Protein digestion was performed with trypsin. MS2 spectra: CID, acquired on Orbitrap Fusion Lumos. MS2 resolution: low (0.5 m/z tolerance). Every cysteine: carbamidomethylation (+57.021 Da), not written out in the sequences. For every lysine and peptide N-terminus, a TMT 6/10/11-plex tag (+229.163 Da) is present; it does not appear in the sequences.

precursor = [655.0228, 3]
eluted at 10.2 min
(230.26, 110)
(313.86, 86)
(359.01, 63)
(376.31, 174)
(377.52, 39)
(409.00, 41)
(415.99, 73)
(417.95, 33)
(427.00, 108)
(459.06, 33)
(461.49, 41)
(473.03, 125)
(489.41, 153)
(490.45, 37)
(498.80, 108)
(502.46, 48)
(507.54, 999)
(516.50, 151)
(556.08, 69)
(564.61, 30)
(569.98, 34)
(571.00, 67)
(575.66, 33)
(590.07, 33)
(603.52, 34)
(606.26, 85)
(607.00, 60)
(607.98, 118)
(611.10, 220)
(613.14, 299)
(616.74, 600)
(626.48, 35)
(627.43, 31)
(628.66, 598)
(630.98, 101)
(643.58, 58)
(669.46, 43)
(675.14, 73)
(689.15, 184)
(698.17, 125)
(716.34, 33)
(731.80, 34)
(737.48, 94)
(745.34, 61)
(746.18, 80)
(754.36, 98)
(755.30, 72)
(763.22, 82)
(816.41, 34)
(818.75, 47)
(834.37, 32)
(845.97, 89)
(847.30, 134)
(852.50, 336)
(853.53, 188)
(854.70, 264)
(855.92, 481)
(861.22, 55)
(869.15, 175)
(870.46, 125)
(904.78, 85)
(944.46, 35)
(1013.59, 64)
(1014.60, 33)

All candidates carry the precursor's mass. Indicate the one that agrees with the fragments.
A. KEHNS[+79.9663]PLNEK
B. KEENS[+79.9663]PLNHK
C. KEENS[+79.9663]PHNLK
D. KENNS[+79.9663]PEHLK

Choice D (KENNS[+79.9663]PEHLK).

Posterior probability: 0.99
Fragment matches:
ion	m/z
y3(2+)	313.86
y1	376.31
y5(2+)	427.00
y6-98(2+)	461.49
b4(2+)	473.03
y2	489.41
y2 iso1	490.45
b5-98(2+)	507.54
b6-98(2+)	556.08
y3	626.48
b7(2+)	669.46
y9(2+) or b8-98(2+)	689.15
y4-18	737.48
b9-98(2+)	745.34
y5	852.50
y5 iso1	853.53
b4	944.46
b5-98	1013.59
b5-98 iso1	1014.60